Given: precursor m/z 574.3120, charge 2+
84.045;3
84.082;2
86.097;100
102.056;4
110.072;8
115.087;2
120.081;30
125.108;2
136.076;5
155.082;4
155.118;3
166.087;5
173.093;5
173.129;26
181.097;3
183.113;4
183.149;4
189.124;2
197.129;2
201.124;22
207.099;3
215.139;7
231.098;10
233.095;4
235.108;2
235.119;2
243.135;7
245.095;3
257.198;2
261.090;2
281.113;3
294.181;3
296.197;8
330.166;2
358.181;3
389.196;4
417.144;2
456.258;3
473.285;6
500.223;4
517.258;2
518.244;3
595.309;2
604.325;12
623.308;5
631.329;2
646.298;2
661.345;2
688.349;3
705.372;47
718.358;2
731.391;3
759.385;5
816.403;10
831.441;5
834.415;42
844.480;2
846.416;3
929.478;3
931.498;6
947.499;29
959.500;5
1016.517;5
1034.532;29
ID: LSLETMRQLG (confidence 99%)
Modifications: none
Calculated mass: 1146.6067 Da
Error: +2.4 ppm
Matched intensity: 74%
Backbone bonds with an ion: 8 of 9
Taxon: Homo sapiens
Stretches of unproven order: L9-G10
Peak annotations: immonium E-H2O 84.05 | immonium L/I 86.10 | immonium E 102.06 | a2+ 173.13 | b2-H2O+ 183.11 | y2+ 189.12 | b2+ 201.12 | internal-LE-CO 215.14 | internal-ET 231.10 | internal-TM 233.10 | internal-LE 243.14 | b3-H2O+ 296.20 | internal-SLE 330.17 | internal-TMR 389.20 | y4-NH3+ 456.26 | y4+ 473.29 | internal-TMRQ 517.26 | internal-ETMR 518.24 | y5+ 604.33 | y6-NH3+ 688.35 | y6+ 705.37 | y7-H2O+ 816.40 | b7+ 831.44 | y7+ 834.42 | y8+ 947.50 | b8+ 959.50 | y9-H2O+ 1016.52 | y9+ 1034.53

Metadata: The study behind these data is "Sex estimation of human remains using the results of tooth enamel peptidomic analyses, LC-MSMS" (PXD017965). The sample was prepared from Homo sapiens. The study tests whether LC-MS/MS peptidomics of tooth enamel can estimate the sex of human remains by detecting X- and Y-chromosome amelogenin peptides. Teeth from 23 individuals of different archaeological age, preservation state and tooth generation (deciduous and permanent) were acid-etched and analysed. Two teeth were etched three times in succession; the others were etched once. Experimental condition: material: tooth enamel (archaeological remains). The samples were not digested with a protease. The mass spectrometer used for acquisition was Q Exactive.